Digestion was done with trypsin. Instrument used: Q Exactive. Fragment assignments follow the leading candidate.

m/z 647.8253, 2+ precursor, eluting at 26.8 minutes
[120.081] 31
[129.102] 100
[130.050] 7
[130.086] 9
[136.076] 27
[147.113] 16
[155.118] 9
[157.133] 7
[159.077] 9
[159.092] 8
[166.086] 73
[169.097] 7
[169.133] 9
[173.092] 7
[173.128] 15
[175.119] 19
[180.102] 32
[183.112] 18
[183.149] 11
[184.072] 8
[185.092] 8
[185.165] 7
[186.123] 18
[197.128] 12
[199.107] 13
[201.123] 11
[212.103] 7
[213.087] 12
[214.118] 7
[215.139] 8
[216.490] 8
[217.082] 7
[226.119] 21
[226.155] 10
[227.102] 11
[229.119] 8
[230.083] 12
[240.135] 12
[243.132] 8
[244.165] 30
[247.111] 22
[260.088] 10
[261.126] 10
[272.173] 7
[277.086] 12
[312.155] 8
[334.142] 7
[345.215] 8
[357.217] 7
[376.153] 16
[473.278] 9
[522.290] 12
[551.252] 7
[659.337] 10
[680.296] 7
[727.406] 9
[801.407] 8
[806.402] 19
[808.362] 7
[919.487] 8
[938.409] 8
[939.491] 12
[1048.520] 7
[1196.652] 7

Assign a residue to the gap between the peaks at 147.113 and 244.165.
The match is proline (P): gap 97.052, residue mass 97.053.

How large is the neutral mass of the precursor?
1293.636 Da = 2 × (m/z − 1.00728).

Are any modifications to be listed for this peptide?
Yep: oxidation on M2.

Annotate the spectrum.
{"y1+ +K": 147.113, "y2+ +P": 244.165, "y3+ +T": 345.215, "y6+ +ADQ": 659.337, "y7+ +F": 806.402, "y8+ +L": 919.487, "y9+ +E": 1048.520, "b2+ +VM(ox)": 247.111, "b3+ +E": 376.153, "y1-H2O+": 129.102, "y1-NH3+": 130.086, "y2-H2O+": 226.155, "b2-CH4SO+": 183.112, "b3-CH4SO+": 312.155, "FAD internal": 334.142, "imm. F": 120.081}

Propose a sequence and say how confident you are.
VM(ox)ELFADQTPK
Certainty: 0.90

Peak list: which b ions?
b2 and b3.

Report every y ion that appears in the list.
y1, y2, y3, y6, y7, y8 and y9.